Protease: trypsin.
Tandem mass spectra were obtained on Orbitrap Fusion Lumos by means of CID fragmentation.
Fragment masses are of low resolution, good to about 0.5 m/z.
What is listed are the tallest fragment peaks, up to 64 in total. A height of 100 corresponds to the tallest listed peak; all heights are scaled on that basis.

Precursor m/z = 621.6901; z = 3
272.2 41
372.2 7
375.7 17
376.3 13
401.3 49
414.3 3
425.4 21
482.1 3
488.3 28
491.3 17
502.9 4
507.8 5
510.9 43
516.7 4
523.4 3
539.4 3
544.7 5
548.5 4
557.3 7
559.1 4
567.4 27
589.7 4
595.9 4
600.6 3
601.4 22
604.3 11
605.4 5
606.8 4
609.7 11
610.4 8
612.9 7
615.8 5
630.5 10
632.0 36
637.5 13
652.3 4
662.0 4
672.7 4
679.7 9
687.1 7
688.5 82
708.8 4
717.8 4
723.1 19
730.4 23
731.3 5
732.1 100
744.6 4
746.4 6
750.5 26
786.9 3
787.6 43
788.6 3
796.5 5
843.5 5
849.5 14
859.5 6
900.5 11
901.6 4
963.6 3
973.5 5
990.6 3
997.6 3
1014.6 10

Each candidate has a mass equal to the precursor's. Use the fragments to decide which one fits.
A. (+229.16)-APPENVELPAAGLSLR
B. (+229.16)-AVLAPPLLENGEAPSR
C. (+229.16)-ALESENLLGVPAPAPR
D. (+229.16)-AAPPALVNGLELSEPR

D

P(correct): 99%
Annotated peaks:
ion	m/z
b13^2	732.1
b12^2	688.5
y3	401.3
b9^2	510.9
b14-18^2	787.6
y2	272.2
b11^2	632.0
y4	488.3
b10^2	567.4
b6	750.5
y6	730.4
y5	601.4
b7^2	425.4
b13-18^2	723.1
b7	849.5
b5	637.5
y8	900.5
y9	1014.6
b12-18^2	679.7
y10^2	557.3
b2	372.2
y14^2	746.4
b14^2	796.5
y9^2	507.8
y7	843.5
y6 M+1	731.3
y8 M+1	901.6
b8	963.6